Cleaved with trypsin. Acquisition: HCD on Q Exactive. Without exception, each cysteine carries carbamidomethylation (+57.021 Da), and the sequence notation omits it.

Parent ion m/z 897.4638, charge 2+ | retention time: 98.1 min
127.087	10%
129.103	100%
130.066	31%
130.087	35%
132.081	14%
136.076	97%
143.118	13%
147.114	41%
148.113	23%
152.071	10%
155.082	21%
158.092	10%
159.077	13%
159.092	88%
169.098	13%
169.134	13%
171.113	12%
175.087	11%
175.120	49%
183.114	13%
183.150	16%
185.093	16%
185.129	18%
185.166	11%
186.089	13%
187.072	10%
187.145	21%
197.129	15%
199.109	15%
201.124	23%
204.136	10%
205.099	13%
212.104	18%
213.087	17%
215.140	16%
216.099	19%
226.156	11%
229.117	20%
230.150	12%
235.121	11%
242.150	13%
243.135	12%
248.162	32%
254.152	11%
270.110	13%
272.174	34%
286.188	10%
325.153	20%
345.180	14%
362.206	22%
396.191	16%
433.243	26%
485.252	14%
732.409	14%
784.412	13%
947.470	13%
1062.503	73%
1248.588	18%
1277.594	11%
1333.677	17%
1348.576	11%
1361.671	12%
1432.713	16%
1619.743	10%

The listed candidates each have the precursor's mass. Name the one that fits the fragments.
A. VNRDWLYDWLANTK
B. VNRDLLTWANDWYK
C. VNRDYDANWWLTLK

A. Matched b and y ion counts: 12 for A, 2 for B and 2 for C.

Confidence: highly likely, 90%
Assignments: 147.11 y(1); 248.16 y(2); 362.21 y(3); 433.24 y(4); 732.41 y(6); 485.25 b(4); 784.41 b(6); 947.47 b(7); 1062.50 b(8); 1248.59 b(9); 1361.67 b(10); 1432.71 b(11); 129.10 y(1)-H2O; 130.09 y(1)-NH3; 230.15 y(2)-H2O; 345.18 y(3)-NH3; 1333.68 a(10); 136.08 imm Y; 159.09 imm W